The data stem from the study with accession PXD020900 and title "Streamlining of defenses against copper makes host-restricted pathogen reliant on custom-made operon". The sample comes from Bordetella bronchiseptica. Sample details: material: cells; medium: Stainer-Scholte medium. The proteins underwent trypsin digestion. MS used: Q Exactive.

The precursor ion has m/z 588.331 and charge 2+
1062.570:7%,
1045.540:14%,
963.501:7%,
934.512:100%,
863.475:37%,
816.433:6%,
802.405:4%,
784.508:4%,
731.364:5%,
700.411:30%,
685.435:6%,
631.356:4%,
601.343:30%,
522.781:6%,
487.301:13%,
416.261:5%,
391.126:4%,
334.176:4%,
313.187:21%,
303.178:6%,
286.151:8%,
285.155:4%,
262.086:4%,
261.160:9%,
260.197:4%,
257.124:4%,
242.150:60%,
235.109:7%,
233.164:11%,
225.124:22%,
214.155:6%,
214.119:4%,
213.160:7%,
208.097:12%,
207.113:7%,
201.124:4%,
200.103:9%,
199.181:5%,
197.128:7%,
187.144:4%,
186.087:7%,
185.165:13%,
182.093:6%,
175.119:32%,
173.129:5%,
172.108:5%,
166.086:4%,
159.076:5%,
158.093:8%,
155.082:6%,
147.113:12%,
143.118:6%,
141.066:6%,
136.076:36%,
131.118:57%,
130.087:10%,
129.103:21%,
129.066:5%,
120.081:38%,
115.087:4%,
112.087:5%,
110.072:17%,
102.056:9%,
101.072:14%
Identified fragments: 175.119 -> y1 +R, 303.178 -> y2 +Q, 416.261 -> y3 +L, 487.301 -> y4 +A, 601.343 -> y5 +N, 700.411 -> y6 +V, 863.475 -> y7 +Y, 934.512 -> y8 +A, 1062.570 -> y9 +Q, 242.150 -> b2 +IQ, 313.187 -> b3 +A, 158.093 -> y1-NH3, 286.151 -> y2-NH3, 1045.540 -> y9-NH3, 225.124 -> b2-NH3, 214.155 -> a2, 172.108 -> internal-QA-CO, 186.087 -> internal-NA, 200.103 -> internal-QA, 207.113 -> internal-AY-CO, 214.119 -> internal-VN, 235.109 -> internal-AY, 285.155 -> internal-VNA, 334.176 -> internal-AYV, 101.072 -> imm Q, 112.087 -> imm R-NH3, 136.076 -> imm Y
Interpretation: IQAYVNALQR (secure, 99%)
Molecular formula: C52H86N16O15
Theoretical neutral mass: 1174.6459 Da
Intensity explained: 59%
Protein match: Flagellar brake protein YcgR (ycgR, A0ABR4R905)
Residues: 220-229
Observed mass: 1174.647 Da
Stretches of unproven order: none